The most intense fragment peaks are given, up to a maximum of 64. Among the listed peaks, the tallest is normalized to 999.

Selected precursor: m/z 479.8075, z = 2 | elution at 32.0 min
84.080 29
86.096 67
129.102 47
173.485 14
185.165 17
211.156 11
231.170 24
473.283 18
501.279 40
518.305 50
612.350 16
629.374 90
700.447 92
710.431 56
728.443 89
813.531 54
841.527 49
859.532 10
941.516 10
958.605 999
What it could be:
1. RVGTSKVLV, very strong, 99%
Modified residues: none; Chemical formula: C42H79N13O12; Theoretical neutral mass: 957.5971 Da; Explained intensity: 91%; Bonds covered: 4 of 8; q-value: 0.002; Protein match: GMP synthase [glutamine-hydrolyzing] (GMPS, P49915); Location: 233-241; Protein's organism: Homo sapiens; Measured neutral mass: 957.600 Da; Order not fixed by the main ion series: R1-S5
Fragment ions:
imm K-NH3: 84.080
imm L/I: 86.096
y2: 231.170
a5: 473.283
b5: 501.279
b6-NH3: 612.350
b6: 629.374
a7: 700.447
b7-H2O: 710.431
b7: 728.443
a8: 813.531
b8: 841.527
precursor: 958.605

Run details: Sampled organism(s): Homo sapiens. Recorded for this sample: run type: fraction series; strain: SK-N-MC expressing HLA-A*02:01; material: cells; health: Ewing sarcoma; treatment: untreated; extract: HLA class I peptides (bb7.2 immunoprecipitation); fraction: 5. Protease digestion: not performed. Spectrometer: Orbitrap Fusion.